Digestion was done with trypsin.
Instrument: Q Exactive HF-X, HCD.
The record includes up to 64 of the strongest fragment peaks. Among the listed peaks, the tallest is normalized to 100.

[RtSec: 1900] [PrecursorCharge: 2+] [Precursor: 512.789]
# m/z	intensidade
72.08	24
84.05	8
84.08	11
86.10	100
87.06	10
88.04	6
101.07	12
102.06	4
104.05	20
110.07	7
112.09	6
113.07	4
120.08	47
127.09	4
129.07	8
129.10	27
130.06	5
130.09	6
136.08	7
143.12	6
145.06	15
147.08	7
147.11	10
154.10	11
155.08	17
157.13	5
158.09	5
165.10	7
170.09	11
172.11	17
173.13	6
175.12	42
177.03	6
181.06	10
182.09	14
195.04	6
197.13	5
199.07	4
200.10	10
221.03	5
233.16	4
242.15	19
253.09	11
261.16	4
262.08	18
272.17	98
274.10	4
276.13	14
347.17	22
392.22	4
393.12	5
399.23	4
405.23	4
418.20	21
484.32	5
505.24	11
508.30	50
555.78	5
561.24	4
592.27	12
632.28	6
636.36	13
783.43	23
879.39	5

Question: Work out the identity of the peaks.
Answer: y1 +R at 175.12, y4 +PHV at 508.30, y5 +Q at 636.36, y6 +F at 783.43, y6^2 at 392.22, b2 +AG at 129.07, b3 +I at 242.15, y1-17 at 158.09, a2 at 101.07, immonium V at 72.08, immonium Q-17 at 84.05, immonium L/I at 86.10, immonium H at 110.07, immonium R-17 at 112.09, immonium F at 120.08

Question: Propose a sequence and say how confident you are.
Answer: AGIFQPHVR [secure]

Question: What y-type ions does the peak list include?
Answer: y1, y4, y5 and y6.

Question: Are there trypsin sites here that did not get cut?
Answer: No missed cleavages.

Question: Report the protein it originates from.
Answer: Nuclear pore complex protein Nup155 (NUP155, O75694), residues 154 to 162.

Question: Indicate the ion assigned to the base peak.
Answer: You are looking at immonium L/I at m/z 86.10, which corresponds to the immonium ion of leucine or isoleucine.